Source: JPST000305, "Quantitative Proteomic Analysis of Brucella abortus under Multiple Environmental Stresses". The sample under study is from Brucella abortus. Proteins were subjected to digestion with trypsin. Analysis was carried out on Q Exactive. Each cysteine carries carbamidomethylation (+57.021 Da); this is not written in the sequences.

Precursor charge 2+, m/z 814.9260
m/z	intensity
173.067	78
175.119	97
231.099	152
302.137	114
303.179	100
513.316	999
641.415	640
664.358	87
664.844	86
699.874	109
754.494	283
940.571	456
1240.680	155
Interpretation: TEASGNEWIKPIQR - high, 99%
Modified residues: none
Chemical formula: C71H113N21O23
Mass error: +3.5 ppm
Matched intensity: 95%
Observed mass: 1627.837 Da
Interpreted peaks:
y1	175.119
b2	231.099
b3	302.137
y2	303.179
y4	513.316
y5	641.415
y11^2+	664.358
y12^2+	699.874
y6	754.494
y7	940.571
y10	1240.680